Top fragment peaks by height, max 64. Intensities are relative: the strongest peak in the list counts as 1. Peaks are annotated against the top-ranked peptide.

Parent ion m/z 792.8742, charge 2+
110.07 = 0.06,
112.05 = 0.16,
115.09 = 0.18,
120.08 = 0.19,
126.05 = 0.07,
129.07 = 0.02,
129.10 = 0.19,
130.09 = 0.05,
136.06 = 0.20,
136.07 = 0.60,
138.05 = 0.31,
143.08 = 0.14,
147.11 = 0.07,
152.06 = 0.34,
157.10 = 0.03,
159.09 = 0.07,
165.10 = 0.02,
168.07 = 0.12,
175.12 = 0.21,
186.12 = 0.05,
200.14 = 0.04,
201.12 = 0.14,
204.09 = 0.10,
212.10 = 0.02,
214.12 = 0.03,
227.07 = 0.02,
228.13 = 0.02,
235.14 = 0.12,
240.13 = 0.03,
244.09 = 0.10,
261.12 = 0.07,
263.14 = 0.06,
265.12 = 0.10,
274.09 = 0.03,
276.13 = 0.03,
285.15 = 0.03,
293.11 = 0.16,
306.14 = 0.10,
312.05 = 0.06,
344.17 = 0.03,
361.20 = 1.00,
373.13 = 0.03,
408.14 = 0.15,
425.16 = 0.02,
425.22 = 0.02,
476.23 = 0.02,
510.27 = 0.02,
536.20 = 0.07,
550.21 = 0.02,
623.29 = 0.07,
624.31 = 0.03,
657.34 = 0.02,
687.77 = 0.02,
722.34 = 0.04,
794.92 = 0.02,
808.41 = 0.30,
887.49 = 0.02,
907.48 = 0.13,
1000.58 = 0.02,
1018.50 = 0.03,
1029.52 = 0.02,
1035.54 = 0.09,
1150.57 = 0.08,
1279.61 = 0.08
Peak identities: 175.12 -> y1+ +R; 361.20 -> y2+ +W; 623.29 -> y4+ +FD; 808.41 -> y6+ +GK; 907.48 -> y7+ +V; 1035.54 -> y8+ +Q; 1150.57 -> y9+ +D; 1279.61 -> y10+ +E; 143.08 -> b1+ +[Carbamyl]-V; 306.14 -> b2+ +Y; 550.21 -> b4+ +ED; 344.17 -> y2-NH3+; 1018.50 -> y8-NH3+; 115.09 -> a1+; 129.10 -> int VG-CO; 157.10 -> int VG; 186.12 -> int GK; 200.14 -> int QV-CO; 228.13 -> int QV; 244.09 -> int DQ; 265.12 -> int YE-CO; 285.15 -> int QVG; 293.11 -> int YE; 373.13 -> int EDQ; 408.14 -> int YED; 536.20 -> int YEDQ; 120.08 -> imm. F; 136.07 -> imm. Y; 159.09 -> imm. W
Likeliest peptide: [Carbamyl]-VYEDQVGKFDWR
P(correct): 99%
Elemental formula: C72H101N19O22
Monoisotopic mass: 1583.7369 Da
Mass error: -1.9 ppm
Cleavages seen: 9 of 11
Protein match: ER membrane protein complex subunit 1 (EMC1, Q8N766)
Location: 22-33
Species: Homo sapiens
Measured neutral mass: 1583.734 Da
Residues whose order the peaks leave open: G7-K8, F9-D10

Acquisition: The sample comes from Homo sapiens. The sample: material: lung tissue; clinical group: lung squamous cell carcinoma tumor; method: label-free LC-MS/MS, Q Exactive, basic reversed-phase fractionation; fraction: bRPLC fraction 05. The technique used to fragment the peptides was HCD.